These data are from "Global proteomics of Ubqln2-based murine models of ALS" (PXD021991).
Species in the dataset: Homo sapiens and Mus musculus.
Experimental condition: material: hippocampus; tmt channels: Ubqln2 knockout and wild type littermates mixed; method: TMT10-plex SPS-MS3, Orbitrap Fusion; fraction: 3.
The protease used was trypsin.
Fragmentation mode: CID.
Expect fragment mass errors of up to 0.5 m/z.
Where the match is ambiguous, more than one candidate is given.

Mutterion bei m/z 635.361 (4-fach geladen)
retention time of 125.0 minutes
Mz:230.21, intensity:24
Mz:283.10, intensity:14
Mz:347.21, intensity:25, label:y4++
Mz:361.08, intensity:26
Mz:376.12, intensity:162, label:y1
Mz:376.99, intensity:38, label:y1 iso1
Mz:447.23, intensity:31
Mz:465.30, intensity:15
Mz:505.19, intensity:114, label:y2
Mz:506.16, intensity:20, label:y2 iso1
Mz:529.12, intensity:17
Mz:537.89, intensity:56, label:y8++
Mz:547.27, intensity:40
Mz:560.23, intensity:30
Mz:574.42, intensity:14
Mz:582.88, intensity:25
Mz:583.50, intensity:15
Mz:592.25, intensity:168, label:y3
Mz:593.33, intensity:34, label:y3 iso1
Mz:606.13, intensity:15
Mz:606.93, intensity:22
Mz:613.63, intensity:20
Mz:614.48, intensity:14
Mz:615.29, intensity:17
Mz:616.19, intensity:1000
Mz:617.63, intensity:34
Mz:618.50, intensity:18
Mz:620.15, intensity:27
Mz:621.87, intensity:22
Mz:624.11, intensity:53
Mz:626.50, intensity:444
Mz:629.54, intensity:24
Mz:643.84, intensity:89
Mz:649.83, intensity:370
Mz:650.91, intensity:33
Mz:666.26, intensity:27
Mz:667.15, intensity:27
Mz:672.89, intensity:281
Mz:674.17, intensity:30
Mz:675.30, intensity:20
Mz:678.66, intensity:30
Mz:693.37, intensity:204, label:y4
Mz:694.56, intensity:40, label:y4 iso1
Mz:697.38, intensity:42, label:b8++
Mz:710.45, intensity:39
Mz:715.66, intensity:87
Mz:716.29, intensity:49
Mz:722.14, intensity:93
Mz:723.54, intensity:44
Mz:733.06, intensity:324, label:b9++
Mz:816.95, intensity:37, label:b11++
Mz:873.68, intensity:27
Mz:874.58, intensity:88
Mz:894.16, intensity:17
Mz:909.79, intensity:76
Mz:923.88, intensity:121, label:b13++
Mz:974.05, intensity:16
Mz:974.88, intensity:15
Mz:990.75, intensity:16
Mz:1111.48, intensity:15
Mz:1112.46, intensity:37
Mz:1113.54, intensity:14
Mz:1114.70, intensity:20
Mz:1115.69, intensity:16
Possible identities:
#1 [+229.1629]-K[+229.1629]LGESC[+57.0215]IFAPANVTSEK[+229.1629] - 99%
Modified residues: a TMT 6/10/11-plex tag on the N-terminus, a TMT 6/10/11-plex tag on K1, carbamidomethylation on C6 and a TMT 6/10/11-plex tag on K17
Bond coverage: 7 of 16
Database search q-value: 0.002
Protein: 3-hydroxyacyl-CoA dehydrogenase type-2 (Hsd17b10, O08756)
Position in protein: 53-69
Precursor neutral mass: 2537.415 Da